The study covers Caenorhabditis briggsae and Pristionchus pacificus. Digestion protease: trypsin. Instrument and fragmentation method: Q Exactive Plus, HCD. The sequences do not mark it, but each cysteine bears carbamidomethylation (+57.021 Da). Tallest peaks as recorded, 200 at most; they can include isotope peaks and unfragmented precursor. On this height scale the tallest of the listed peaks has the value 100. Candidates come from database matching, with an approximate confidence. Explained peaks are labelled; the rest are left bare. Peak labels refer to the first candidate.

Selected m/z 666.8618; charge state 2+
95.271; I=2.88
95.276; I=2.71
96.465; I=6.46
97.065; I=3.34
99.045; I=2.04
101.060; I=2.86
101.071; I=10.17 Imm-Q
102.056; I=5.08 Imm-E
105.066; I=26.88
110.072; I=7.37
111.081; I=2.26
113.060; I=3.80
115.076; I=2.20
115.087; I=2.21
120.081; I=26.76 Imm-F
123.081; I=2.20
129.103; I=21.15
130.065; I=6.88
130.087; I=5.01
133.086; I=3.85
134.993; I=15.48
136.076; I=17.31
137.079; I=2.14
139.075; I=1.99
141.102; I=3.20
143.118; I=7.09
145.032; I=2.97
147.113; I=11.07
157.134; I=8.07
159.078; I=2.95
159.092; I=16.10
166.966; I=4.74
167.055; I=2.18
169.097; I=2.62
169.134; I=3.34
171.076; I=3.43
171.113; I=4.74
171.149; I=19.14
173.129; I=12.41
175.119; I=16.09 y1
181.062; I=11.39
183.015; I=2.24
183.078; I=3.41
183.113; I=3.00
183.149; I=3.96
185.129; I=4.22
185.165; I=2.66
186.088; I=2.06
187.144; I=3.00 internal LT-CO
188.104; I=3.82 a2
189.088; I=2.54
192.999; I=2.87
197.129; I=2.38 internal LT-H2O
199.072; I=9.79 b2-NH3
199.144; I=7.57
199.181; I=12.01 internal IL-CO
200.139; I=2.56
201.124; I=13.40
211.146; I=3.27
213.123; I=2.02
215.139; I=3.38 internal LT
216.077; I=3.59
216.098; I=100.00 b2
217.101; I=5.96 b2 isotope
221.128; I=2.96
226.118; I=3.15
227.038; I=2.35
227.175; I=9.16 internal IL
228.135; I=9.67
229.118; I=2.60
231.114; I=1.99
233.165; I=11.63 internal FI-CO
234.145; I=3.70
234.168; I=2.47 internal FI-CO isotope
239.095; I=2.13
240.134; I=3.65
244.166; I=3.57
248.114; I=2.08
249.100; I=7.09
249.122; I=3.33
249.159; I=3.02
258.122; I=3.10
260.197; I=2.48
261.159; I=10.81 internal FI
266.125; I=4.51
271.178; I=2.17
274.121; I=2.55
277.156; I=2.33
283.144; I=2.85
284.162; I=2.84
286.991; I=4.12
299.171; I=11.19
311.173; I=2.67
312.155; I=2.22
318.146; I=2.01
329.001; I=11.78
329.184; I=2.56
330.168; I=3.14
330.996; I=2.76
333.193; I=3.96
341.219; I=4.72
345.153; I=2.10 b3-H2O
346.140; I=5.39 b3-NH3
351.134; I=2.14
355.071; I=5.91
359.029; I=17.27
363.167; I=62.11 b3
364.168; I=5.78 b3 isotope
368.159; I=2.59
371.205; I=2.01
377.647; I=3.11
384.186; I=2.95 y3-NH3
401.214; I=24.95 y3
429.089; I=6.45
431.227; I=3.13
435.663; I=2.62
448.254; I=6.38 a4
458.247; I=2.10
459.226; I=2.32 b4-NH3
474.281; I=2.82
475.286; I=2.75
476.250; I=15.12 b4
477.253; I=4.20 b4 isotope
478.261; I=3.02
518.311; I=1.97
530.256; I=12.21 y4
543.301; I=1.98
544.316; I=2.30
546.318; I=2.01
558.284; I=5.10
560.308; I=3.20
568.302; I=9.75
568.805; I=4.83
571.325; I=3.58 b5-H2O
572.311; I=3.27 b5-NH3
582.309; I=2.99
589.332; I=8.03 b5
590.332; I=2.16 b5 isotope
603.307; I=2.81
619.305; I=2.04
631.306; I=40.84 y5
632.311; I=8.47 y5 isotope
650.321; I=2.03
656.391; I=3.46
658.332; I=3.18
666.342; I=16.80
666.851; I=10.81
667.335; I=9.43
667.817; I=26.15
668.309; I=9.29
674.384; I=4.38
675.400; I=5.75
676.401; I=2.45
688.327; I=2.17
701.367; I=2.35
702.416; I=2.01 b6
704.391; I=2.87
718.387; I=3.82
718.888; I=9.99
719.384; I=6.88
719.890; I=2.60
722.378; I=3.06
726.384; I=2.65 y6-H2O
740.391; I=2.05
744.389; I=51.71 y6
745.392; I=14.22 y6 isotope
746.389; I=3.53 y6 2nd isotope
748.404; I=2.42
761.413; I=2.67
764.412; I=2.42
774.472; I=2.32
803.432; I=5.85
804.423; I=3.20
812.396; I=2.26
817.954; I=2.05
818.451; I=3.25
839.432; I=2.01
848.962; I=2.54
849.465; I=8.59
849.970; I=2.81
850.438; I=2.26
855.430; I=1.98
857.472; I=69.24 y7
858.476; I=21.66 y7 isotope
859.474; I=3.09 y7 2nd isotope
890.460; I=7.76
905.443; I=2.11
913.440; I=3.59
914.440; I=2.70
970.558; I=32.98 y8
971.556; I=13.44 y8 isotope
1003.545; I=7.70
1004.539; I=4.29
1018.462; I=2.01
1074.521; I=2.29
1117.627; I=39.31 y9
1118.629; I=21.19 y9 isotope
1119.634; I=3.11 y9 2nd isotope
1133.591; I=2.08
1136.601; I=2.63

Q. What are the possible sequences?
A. SQFILLTEPER - 0.99